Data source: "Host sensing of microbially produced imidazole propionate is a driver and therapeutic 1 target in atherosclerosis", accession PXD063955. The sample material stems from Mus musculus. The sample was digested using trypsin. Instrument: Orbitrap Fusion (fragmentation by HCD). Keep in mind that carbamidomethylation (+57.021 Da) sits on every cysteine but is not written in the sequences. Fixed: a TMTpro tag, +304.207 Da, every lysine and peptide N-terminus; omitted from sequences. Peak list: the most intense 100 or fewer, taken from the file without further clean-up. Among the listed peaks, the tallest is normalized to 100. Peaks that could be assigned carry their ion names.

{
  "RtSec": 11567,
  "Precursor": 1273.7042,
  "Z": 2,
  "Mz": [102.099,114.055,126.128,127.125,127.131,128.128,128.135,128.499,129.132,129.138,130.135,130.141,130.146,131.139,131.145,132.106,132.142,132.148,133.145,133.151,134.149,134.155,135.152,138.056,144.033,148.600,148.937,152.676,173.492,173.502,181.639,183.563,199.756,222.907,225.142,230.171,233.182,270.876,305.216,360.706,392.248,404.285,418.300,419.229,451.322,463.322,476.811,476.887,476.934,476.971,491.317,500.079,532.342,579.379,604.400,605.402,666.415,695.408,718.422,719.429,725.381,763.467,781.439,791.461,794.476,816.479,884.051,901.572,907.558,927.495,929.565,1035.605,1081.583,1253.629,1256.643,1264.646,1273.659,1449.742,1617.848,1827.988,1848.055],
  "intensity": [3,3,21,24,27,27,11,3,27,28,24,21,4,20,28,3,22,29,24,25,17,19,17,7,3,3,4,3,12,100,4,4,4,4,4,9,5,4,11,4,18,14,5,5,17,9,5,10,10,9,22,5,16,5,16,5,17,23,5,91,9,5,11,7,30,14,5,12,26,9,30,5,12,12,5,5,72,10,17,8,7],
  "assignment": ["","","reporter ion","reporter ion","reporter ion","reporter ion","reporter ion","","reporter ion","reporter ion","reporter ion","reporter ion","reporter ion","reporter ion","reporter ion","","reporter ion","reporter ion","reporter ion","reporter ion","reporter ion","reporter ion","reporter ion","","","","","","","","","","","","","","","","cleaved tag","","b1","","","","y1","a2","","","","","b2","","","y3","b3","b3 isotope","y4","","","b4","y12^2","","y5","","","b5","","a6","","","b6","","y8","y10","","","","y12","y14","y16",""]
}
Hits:
1. SVIDPIPAPVGDSNVDSGAK - 99%
Formula: C99[13C]14H186N24[15N]4O37; Mass error: +2.1 ppm; Share of listed intensity explained: 62%; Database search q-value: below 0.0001; Precursor neutral mass: 2545.394 Da; Residues the ladder does not order: P7-A8, P9-V10, G11-D12, S13-V15, G18-A19